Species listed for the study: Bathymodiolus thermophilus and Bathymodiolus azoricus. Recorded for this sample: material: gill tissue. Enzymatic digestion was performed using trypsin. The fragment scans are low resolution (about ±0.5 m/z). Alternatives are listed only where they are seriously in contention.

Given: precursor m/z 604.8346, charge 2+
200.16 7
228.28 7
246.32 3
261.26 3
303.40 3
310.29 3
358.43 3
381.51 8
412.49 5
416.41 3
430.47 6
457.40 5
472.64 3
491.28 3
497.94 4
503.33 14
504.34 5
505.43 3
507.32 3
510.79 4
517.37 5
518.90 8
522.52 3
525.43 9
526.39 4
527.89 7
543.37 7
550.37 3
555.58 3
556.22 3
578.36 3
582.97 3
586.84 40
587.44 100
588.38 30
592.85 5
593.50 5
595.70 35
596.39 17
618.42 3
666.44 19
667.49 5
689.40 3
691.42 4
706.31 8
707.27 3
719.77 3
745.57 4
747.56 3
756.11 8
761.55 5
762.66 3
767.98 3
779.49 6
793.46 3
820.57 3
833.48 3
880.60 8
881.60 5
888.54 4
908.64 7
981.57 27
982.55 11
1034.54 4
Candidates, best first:
1) NITTLYSLQR (near certain)
PTMs: none; Calculated monoisotopic mass: 1207.6561 Da; Mass error: -1.2 ppm; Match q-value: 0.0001; Measured neutral mass: 1207.655 Da
Peak labels: 595.70 = precursor-H2O++; 981.57 = y8+; 666.44 = y5+; 503.33 = y4+; 982.55 = y8+ M+1; 525.43 = b5-H2O+; 880.60 = y7+; 543.37 = b5+; 228.28 = b2+; 200.16 = a2+; 779.49 = y6+; 504.34 = y4+ M+1; 881.60 = y7+ M+1; 667.49 = y5+ M+1; 761.55 = y6-H2O+; 888.54 = b8-H2O+; 1034.54 = b9+; 491.28 = y8++; 689.40 = b6-NH3+; 793.46 = b7+; 416.41 = y3+; 762.66 = y6-H2O+ M+1